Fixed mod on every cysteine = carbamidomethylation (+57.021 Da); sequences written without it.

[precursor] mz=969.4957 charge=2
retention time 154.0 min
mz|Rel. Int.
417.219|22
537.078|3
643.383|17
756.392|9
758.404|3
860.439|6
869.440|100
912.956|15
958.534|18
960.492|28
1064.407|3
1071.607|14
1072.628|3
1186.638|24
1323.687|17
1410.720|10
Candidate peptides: {"LSPETSHDLSLDLIGAGGR": 0.99}
PTMs: none
Formula: C82H136N24O30
Monoisotopic mass: 1936.9854 Da
Mass error: -4.4 ppm
Explained intensity: 97%
Source protein: Dihydroorotate dehydrogenase (quinone) (pyrD, Q88L40)
Organism: Pseudomonas putida
Measured neutral mass: 1936.977 Da
Ion assignments: 869.440 (y17++), 960.492 (precursor-H2O++), 1186.638 (y12), 417.219 (y5), 958.534 (y10), 1323.687 (y13), 643.383 (y7), 912.956 (y18++), 1071.607 (y11), 1410.720 (y14), 756.392 (y15++), 860.439 (y17-H2O++), 758.404 (y8)

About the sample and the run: The sample was obtained from Pseudomonas putida KT2440. Recorded for this sample: strain: PaW85 (KT2440 isogenic); material: whole cells; genotype: wild type; medium: M9 glucose + casamino acids; time: mid-log phase. The protein sample was treated with trypsin for digestion. Instrument used: LTQ Orbitrap XL.